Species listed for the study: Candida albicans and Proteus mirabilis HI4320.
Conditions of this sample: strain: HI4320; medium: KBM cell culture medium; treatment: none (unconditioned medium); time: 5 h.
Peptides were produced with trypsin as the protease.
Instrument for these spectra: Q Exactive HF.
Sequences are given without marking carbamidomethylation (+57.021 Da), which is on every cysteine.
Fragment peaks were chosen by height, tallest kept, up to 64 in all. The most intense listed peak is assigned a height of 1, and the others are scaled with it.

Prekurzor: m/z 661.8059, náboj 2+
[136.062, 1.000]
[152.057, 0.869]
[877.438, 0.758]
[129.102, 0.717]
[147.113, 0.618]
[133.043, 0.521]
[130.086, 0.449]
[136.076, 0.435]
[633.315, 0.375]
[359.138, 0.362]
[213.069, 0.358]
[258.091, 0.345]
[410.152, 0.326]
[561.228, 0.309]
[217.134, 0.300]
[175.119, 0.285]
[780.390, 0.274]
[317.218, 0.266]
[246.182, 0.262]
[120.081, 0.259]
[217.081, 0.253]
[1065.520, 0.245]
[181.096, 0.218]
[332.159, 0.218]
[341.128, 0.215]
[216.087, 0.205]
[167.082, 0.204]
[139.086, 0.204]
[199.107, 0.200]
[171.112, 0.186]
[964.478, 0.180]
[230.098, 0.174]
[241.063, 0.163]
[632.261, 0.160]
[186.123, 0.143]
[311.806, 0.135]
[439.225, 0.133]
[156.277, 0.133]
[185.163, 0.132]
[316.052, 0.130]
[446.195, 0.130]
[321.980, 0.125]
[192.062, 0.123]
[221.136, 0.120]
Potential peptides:
1. CPTSPFSNDAVK, 99%
Formula: C56H87N15O20S
Explained intensity: 55%
Backbone bonds with an ion: 8 of 11
Organism: Proteus mirabilis
Interpreted peaks: 120.081: immonium F, 129.102: y1-H2O, 130.086: y1-NH3, 133.043: a1, 147.113: y1, 171.112: internal AV, 181.096: internal PT-H2O, 199.107: internal PT, 230.098: a2, 246.182: y2, 258.091: b2, 317.218: y3, 332.159: internal SPF, 341.128: b3-H2O, 359.138: b3, 439.225: y8^2+, 561.228: internal PFSND, 633.315: y6, 780.390: y7, 877.438: y8, 964.478: y9, 1065.520: y10